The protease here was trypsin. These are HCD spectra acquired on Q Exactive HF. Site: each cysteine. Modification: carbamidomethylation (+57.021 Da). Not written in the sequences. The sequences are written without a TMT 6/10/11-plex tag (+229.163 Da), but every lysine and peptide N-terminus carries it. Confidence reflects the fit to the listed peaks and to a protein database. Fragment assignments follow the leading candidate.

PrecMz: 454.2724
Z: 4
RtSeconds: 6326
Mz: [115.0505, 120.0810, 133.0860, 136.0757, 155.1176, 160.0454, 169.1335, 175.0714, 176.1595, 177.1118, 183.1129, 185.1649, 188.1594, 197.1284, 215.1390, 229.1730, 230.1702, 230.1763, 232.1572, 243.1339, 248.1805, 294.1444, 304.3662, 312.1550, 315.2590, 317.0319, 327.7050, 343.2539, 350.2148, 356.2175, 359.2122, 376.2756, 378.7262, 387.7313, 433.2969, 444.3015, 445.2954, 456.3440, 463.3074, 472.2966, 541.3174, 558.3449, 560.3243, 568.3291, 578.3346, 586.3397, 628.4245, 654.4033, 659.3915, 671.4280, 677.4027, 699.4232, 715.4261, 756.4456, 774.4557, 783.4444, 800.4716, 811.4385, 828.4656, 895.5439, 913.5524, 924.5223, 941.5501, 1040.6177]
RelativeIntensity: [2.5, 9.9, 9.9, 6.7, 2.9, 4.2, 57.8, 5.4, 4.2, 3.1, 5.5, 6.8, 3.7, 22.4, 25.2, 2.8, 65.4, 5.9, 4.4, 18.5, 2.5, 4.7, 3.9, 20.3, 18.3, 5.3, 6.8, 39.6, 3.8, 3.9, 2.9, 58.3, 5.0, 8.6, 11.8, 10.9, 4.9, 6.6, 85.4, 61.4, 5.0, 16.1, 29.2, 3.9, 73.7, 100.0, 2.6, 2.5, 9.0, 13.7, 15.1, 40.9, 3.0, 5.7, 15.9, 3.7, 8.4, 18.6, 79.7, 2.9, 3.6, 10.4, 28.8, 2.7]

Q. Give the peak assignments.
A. [(586.3397, "b3"), (463.3074, "y2"), (828.4656, "b5"), (578.3346, "y3"), (230.1702, "tag ion"), (472.2966, "b2"), (376.2756, "y1"), (169.1335, "int VP-CO"), (699.4232, "b4"), (343.2539, "b1"), (560.3243, "y3-H2O"), (941.5501, "b6"), (215.1390, "int LE-CO"), (197.1284, "int VP"), (312.1550, "int PVD"), (811.4385, "b5-NH3"), (243.1339, "int LE"), (315.2590, "a1"), (558.3449, "a3"), (774.4557, "y5"), (677.4027, "y4"), (671.4280, "a4"), (444.3015, "a2"), (924.5223, "b6-NH3"), (659.3915, "y4-H2O"), (387.7313, "y5 2+"), (800.4716, "a5"), (756.4456, "y5-H2O"), (378.7262, "y5-H2O 2+"), (445.2954, "y2-H2O"), (232.1572, "y2 2+"), (568.3291, "b3-H2O"), (356.2175, "int LEL"), (913.5524, "a6"), (1040.6177, "b7")]

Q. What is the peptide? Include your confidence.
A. IENLELVPVDSK
Certainty: very high